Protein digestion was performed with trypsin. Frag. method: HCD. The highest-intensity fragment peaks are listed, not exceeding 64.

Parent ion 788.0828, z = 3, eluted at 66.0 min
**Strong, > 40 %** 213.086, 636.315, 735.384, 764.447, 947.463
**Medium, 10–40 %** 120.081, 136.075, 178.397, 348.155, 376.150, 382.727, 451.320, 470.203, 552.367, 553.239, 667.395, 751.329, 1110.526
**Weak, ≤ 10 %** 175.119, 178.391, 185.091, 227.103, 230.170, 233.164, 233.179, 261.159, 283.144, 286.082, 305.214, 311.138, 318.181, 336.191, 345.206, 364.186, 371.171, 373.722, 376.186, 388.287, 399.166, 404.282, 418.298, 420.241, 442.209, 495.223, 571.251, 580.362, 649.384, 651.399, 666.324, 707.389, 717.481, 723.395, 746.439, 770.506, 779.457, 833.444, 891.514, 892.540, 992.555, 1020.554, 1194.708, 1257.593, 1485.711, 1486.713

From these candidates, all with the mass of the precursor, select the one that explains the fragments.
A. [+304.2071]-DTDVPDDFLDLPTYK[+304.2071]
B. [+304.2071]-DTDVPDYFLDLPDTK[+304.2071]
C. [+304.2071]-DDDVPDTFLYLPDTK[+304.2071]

Answer: B ([+304.2071]-DTDVPDYFLDLPDTK[+304.2071]). Matched fragment ions of the b and y series: 5 for A, 13 for B and 7 for C.

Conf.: almost certain, 99%
Identified fragments:
- immonium F, 120.081
- immonium Y, 136.075
- PD-CO internal, 185.091
- PD internal, 213.086
- FL-CO internal, 233.164
- FL internal, 261.159
- YF-CO internal, 283.144
- cleaved tag, 305.214
- YF internal, 311.138
- y4-H2O++, 373.722
- PDY internal, 376.150
- FLD internal, 376.186
- y4++, 382.727
- b1, 420.241
- y1, 451.320
- y2, 552.367
- b3, 636.315
- y3-H2O, 649.384
- y3, 667.395
- a4, 707.389
- b4, 735.384
- y4-H2O, 746.439
- PDYFLD internal, 751.329
- y4, 764.447
- b6, 947.463
- y6, 992.555
- b7, 1110.526
- b8, 1257.593
- b10, 1485.711